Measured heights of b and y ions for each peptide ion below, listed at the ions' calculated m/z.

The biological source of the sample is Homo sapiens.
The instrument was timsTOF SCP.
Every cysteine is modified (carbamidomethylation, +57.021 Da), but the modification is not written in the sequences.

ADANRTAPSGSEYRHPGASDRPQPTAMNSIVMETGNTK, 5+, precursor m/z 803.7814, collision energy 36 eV
<peaks>
520.273 ... 999 (y5+)
540.274 ... 878 (y10++)
649.315 ... 598 (y6+)
700.337 ... 484 (b7+)
780.356 ... 310 (y7+)
797.384 ... 681 (y15++)
807.374 ... 764 (b15++)
861.413 ... 242 (y16++)
879.424 ... 416 (y8+)
963.446 ... 560 (b19++)
1079.540 ... 416 (y10+)
1346.135 ... 68 (b26++)
</peaks>

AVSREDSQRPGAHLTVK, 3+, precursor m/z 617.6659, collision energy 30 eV
<peaks>
246.181 ... 426 (y2+)
347.229 ... 478 (y3+)
411.745 ... 400 (y8++)
414.246 ... 280 (b4+)
460.313 ... 400 (y4+)
515.257 ... 999 (b9++)
543.289 ... 465 (b5+)
592.294 ... 607 (b11++)
597.341 ... 883 (y11++)
597.372 ... 482 (y5+)
627.813 ... 624 (b12++)
654.855 ... 465 (y12++)
658.315 ... 637 (b6+)
696.342 ... 637 (b13++)
719.376 ... 400 (y13++)
745.348 ... 357 (b7+)
752.884 ... 263 (b14++)
803.408 ... 491 (b15++)
840.942 ... 400 (y15++)
852.942 ... 865 (b16++)
1029.507 ... 452 (b9+)
</peaks>

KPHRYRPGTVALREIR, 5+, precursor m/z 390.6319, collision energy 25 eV
<peaks>
288.203 ... 585 (y2+)
379.238 ... 676 (y6++)
417.246 ... 566 (y3+)
479.296 ... 615 (y8++)
507.806 ... 55 (y9++)
556.333 ... 999 (y10++)
596.839 ... 731 (b10++)
686.431 ... 372 (y5+)
</peaks>

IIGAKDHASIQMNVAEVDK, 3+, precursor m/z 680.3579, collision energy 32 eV
<peaks>
227.175 ... 579 (b2+)
284.197 ... 519 (b3+)
403.730 ... 913 (b8++)
561.288 ... 480 (y5+)
573.795 ... 886 (y10++)
690.359 ... 653 (b13++)
739.893 ... 353 (b14++)
774.399 ... 373 (y7+)
775.411 ... 473 (b15++)
839.933 ... 493 (b16++)
842.920 ... 999 (y15++)
878.438 ... 759 (y16++)
905.440 ... 393 (y8+)
906.949 ... 853 (y17++)
963.491 ... 67 (y18++)
1146.582 ... 526 (y10+)
</peaks>

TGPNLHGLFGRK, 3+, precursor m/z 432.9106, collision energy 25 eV
<peaks>
254.156 ... 60 (y4++)
256.129 ... 38 (b3+)
339.208 ... 106 (y6++)
360.235 ... 81 (y3+)
370.172 ... 42 (b4+)
407.738 ... 170 (y7++)
464.280 ... 113 (y8++)
483.256 ... 57 (b5+)
497.759 ... 118 (b10++)
507.304 ... 171 (y4+)
521.301 ... 380 (y9++)
569.828 ... 352 (y10++)
598.338 ... 999 (y11++)
620.315 ... 60 (b6+)
620.388 ... 102 (y5+)
677.337 ... 67 (b7+)
677.409 ... 506 (y6+)
790.421 ... 43 (b8+)
814.468 ... 277 (y7+)
927.552 ... 57 (y8+)
937.489 ... 90 (b9+)
1041.595 ... 52 (y9+)
</peaks>

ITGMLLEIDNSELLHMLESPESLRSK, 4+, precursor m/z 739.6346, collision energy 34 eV
<peaks>
403.201 ... 845 (b4+)
408.732 ... 727 (y7++)
452.248 ... 859 (y8++)
516.285 ... 507 (b5+)
629.369 ... 588 (b6+)
707.361 ... 676 (y12++)
758.412 ... 397 (b7+)
763.903 ... 683 (y13++)
816.457 ... 382 (y7+)
820.445 ... 852 (y14++)
884.967 ... 999 (y15++)
1043.018 ... 617 (y18++)
1145.616 ... 389 (y10+)
</peaks>

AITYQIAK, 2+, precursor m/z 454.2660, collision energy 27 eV
<peaks>
286.176 ... 213 (b3+)
331.234 ... 25 (y3+)
459.293 ... 347 (y4+)
577.298 ... 349 (b5+)
622.356 ... 258 (y5+)
690.382 ... 147 (b6+)
723.404 ... 999 (y6+)
836.488 ... 138 (y7+)
</peaks>

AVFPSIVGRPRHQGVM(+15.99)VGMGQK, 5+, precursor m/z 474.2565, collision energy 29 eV
<peaks>
275.171 ... 451 (y2+)
318.181 ... 381 (b3+)
332.193 ... 153 (y3+)
463.233 ... 999 (y4+)
520.255 ... 666 (y5+)
619.323 ... 555 (y6+)
766.359 ... 506 (y7+)
801.455 ... 715 (b15++)
933.501 ... 680 (y17++)
1018.538 ... 569 (b19++)
</peaks>

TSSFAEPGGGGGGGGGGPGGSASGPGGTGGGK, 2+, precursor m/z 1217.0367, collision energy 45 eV
<peaks>
623.267 ... 999 (b6+)
687.342 ... 575 (y9+)
720.320 ... 596 (b7+)
777.341 ... 575 (b8+)
834.363 ... 605 (b9+)
1119.470 ... 101 (b14+)
</peaks>

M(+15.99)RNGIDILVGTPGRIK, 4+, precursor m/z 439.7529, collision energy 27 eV
<peaks>
285.690 ... 765 (y5++)
414.259 ... 641 (y8++)
418.187 ... 703 (b3+)
473.319 ... 517 (y4+)
475.208 ... 655 (b4+)
570.372 ... 999 (y5+)
588.292 ... 558 (b5+)
671.420 ... 641 (y6+)
703.319 ... 510 (b6+)
728.441 ... 710 (y7+)
816.403 ... 227 (b7+)
827.510 ... 227 (y8+)
929.487 ... 627 (b8+)
940.594 ... 606 (y9+)
</peaks>

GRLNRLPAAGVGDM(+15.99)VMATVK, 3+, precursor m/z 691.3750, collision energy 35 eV
<peaks>
347.229 ... 749 (y3+)
549.307 ... 764 (y5+)
553.333 ... 779 (b11++)
639.357 ... 757 (b13++)
712.875 ... 833 (b14++)
762.409 ... 711 (b15++)
863.448 ... 999 (b17++)
967.459 ... 469 (y9+)
1123.549 ... 749 (y11+)
</peaks>

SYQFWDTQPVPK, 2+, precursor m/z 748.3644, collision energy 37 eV
<peaks>
244.166 ... 394 (y2+)
251.103 ... 433 (b2+)
343.234 ... 369 (y3+)
379.161 ... 999 (b3+)
440.287 ... 625 (y4+)
526.230 ... 423 (b4+)
568.345 ... 433 (y5+)
669.393 ... 310 (y6+)
712.309 ... 359 (b5+)
784.420 ... 571 (y7+)
827.336 ... 251 (b6+)
928.384 ... 157 (b7+)
970.499 ... 728 (y8+)
1056.442 ... 502 (b8+)
1117.568 ... 409 (y9+)
1153.495 ... 261 (b9+)
1245.626 ... 207 (y10+)
1252.563 ... 177 (b10+)
</peaks>

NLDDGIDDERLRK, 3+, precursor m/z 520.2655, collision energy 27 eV
<peaks>
228.134 ... 140 (b2+)
343.161 ... 388 (b3+)
351.224 ... 705 (y5++)
466.251 ... 556 (y7++)
522.793 ... 593 (y8++)
551.304 ... 696 (y9++)
608.818 ... 574 (y10++)
666.331 ... 999 (y11++)
701.442 ... 364 (y5+)
722.873 ... 425 (y12++)
</peaks>